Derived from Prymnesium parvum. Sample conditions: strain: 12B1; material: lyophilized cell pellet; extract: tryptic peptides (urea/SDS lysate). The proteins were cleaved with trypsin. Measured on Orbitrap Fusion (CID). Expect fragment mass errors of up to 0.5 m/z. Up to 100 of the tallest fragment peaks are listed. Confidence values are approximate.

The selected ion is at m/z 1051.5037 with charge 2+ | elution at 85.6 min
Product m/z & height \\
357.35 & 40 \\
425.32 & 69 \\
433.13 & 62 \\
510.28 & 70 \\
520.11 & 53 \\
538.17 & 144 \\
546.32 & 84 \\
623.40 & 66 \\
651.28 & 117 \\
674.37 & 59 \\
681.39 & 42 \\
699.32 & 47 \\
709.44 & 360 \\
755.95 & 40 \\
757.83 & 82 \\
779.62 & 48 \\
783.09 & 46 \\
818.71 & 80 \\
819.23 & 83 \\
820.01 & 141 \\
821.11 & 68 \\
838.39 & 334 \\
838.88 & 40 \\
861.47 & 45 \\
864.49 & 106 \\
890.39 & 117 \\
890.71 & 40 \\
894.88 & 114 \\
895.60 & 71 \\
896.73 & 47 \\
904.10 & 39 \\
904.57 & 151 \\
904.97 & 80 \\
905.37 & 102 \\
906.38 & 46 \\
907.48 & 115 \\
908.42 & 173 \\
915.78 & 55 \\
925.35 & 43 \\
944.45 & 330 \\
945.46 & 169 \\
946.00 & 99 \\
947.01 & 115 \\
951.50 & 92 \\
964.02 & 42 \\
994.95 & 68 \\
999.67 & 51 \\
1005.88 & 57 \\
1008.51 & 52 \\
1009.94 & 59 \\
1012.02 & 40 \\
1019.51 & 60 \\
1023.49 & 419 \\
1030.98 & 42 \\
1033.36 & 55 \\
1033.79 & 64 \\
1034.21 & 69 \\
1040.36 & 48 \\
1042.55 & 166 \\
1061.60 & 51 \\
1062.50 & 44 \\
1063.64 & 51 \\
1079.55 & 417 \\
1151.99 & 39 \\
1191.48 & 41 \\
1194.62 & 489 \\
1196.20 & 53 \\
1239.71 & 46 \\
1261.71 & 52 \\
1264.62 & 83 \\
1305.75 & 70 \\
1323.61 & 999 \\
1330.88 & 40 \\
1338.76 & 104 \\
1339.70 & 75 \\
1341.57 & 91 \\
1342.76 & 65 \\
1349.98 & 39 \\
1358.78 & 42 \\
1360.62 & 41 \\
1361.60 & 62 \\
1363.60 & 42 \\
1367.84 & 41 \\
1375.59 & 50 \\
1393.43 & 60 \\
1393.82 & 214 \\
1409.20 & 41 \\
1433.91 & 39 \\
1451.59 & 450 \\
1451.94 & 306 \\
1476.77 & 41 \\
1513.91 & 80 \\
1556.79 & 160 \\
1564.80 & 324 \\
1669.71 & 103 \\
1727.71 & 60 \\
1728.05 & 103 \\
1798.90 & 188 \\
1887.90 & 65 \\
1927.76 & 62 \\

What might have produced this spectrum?
ITC[+57.0215]YLKEDQLEYLEER (99%)

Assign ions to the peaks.
433.13 y3, 546.32 y4, 709.44 y5, 838.39 y6, 951.50 y7, 1079.55 y8, 1194.62 y9, 1323.61 y10, 1451.59 y11, 1564.80 y12, 783.09 y12²⁺, 1728.05 y13, 864.49 y13²⁺, 1887.90 y14, 944.45 y14²⁺, 994.95 y15²⁺, 538.17 b4, 651.28 b5, 908.42 b7, 1023.49 b8, 1264.62 b10, 1393.82 b11, 1556.79 b12, 1669.71 b13, 1798.90 b14, 1927.76 b15, 1061.60 y8-H2O, 890.39 b7-H2O, 1375.59 b11-H2O, 510.28 a4, 623.40 a5, 1042.55 parent-H2O²⁺